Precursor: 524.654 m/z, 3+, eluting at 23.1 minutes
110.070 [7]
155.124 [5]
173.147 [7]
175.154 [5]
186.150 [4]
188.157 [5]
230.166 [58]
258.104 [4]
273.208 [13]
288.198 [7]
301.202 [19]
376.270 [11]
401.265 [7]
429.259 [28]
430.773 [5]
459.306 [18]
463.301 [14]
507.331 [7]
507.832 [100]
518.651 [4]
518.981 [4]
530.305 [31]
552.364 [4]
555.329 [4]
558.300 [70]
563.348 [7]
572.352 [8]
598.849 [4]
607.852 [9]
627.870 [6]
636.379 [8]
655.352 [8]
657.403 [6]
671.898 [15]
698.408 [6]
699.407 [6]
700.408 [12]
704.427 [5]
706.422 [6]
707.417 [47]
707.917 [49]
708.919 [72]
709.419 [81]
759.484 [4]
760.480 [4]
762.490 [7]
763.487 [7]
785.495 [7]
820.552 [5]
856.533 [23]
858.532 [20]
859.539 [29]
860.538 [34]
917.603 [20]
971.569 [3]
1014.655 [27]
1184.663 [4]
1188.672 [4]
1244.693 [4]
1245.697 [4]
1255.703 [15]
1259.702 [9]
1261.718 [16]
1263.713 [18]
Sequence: [+229.1629]-AQEPPK[+229.1629]SK[+229.1629], very strong, 99%
PTMs: a TMT 6/10/11-plex tag on the N-terminus, a TMT 6/10/11-plex tag on K6 and a TMT 6/10/11-plex tag on K8
Chemical formula: C62[13C]12H125N14[15N]3O19
Backbone bonds with an ion: 7 of 7
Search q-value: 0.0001
Measured neutral mass: 1570.940 Da
Order taken from the database: none
Marked peaks:
110.070 [7] n/a
155.124 [5] n/a
173.147 [7] n/a
175.154 [5] n/a
186.150 [4] n/a
188.157 [5] n/a
230.166 [58] cleaved tag
258.104 [4] n/a
273.208 [13] a1
288.198 [7] n/a
301.202 [19] b1
376.270 [11] y1
401.265 [7] a2
429.259 [28] b2
430.773 [5] n/a
459.306 [18] y4^2+
463.301 [14] y2
507.331 [7] n/a
507.832 [100] y5^2+
518.651 [4] precursor-H2O^3+
518.981 [4] precursor-NH3^3+
530.305 [31] a3
552.364 [4] internal PPK[+229.1629]
555.329 [4] b6^2+
558.300 [70] b3
563.348 [7] y6-H2O^2+
572.352 [8] y6^2+
598.849 [4] b7^2+
607.852 [9] n/a
627.870 [6] y7-NH3^2+
636.379 [8] y7^2+
655.352 [8] b4
657.403 [6] n/a
671.898 [15] n/a
698.408 [6] n/a
699.407 [6] n/a
700.408 [12] n/a
704.427 [5] n/a
706.422 [6] n/a
707.417 [47] n/a
707.917 [49] n/a
708.919 [72] n/a
709.419 [81] n/a
759.484 [4] n/a
760.480 [4] n/a
762.490 [7] n/a
763.487 [7] n/a
785.495 [7] n/a
820.552 [5] y3
856.533 [23] n/a
858.532 [20] n/a
859.539 [29] n/a
860.538 [34] n/a
917.603 [20] y4
971.569 [3] n/a
1014.655 [27] y5
1184.663 [4] n/a
1188.672 [4] n/a
1244.693 [4] n/a
1245.697 [4] n/a
1255.703 [15] n/a
1259.702 [9] n/a
1261.718 [16] n/a
1263.713 [18] n/a

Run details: The sample analysed here came from Mus musculus. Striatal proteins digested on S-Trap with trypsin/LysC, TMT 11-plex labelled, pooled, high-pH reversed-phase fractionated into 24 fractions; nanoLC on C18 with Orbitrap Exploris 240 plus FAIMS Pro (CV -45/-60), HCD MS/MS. Sample details: run type: fraction series; material: striatum; mixed conditions: vehicle + L-dopa and sitagliptin + L-dopa; fraction: fraction 01. The peptides come from proteins digested with trypsin. Data were collected with HCD fragmentation on Orbitrap Exploris 240.